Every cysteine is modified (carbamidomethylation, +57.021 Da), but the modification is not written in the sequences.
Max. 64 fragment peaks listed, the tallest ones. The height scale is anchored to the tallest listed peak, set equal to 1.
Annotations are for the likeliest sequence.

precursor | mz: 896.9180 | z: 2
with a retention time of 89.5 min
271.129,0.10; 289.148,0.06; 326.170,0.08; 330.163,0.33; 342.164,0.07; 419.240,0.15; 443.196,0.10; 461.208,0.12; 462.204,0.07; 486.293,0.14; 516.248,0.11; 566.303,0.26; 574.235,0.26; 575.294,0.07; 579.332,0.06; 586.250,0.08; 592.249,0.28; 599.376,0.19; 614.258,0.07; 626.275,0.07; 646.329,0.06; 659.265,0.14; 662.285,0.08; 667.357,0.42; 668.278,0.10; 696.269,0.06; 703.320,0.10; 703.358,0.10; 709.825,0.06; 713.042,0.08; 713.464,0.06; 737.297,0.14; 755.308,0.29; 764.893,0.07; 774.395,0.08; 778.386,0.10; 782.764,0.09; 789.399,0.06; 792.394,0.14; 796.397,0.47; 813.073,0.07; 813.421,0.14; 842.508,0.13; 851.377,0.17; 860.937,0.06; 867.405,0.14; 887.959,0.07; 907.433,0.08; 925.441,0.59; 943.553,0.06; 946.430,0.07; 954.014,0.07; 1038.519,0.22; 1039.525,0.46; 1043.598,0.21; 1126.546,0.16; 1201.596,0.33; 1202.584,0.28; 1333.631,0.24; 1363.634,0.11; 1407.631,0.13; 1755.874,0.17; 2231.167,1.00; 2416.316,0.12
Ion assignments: b3 at 330.163 | y3 at 419.240 | b4-H2O at 443.196 | b4 at 461.208 | y4 at 566.303 | b5-H2O at 574.235 | b5 at 592.249 | y5 at 667.357 | b6-H2O at 737.297 | b6 at 755.308 | y6-H2O at 778.386 | y6 at 796.397 | y7-H2O at 907.433 | y7 at 925.441 | y8 at 1038.519 | y9 at 1201.596
Top candidate: TVEMMYLEETFPFR
How sure: 99%
Other possibilities: none
Mods: none
Monoisotopic mass: 1791.8212 Da
Precursor error: +0.1 ppm
Cleavages seen: 9 of 13
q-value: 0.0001
Measured neutral mass: 1791.821 Da

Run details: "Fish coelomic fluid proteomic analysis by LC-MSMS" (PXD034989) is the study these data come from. Proteins were proteolysed with trypsin. The instrument in this experiment was timsTOF Pro.